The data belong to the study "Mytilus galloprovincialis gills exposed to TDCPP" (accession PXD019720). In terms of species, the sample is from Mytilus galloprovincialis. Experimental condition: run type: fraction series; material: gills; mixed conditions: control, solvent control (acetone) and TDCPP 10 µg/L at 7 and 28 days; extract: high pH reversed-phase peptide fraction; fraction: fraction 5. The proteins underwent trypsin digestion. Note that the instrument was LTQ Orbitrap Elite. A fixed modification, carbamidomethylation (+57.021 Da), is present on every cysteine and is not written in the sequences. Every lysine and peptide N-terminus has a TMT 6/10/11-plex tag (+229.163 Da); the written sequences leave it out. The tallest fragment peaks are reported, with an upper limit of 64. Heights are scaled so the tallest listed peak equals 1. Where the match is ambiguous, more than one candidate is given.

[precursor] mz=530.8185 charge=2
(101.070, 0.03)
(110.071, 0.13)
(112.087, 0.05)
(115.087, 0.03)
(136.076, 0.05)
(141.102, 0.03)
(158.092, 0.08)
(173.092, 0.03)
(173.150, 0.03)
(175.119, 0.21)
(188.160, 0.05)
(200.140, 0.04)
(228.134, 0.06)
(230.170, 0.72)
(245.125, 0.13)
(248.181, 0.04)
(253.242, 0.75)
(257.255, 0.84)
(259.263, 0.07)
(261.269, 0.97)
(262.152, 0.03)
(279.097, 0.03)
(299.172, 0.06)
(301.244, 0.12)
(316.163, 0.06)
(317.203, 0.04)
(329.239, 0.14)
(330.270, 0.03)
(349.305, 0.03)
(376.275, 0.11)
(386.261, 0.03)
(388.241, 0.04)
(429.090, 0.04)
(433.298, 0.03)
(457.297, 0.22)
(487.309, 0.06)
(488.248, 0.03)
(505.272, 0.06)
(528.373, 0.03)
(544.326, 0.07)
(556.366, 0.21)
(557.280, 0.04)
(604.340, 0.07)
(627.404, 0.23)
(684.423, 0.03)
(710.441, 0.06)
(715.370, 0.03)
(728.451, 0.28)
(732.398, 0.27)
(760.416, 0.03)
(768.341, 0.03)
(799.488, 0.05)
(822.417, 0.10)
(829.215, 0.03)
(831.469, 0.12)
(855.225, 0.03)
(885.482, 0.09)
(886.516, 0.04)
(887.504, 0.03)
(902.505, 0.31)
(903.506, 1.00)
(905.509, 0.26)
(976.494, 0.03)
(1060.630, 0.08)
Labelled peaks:
y1 +R	175.119
y2 +S	262.152
y5 +ATA	505.272
y6 +V	604.340
y7 +Q	732.398
b1 +V	329.239
b2 +Q	457.297
b3 +V	556.366
b4 +A	627.404
b5 +T	728.451
b6 +A	799.488
b7 +S	886.516
y1-NH3	158.092
y2-NH3	245.125
y3-NH3	316.163
y5-NH3	488.248
y7-NH3	715.370
b5-H2O	710.441
a1	301.244
a3	528.373
parent	1060.630
internal QVA	299.172
imm. Q	101.070
imm. R-NH3	112.087
cleaved tag	230.170
Best hit: VQVATASR (99%)
Molecular formula: C42[13C]4H82N13[15N]O14 | Explained intensity: 37% | Backbone bonds with an ion: 7 of 7 | Protein's organism: Mytilus galloprovincialis | Order not shown by the fragments: none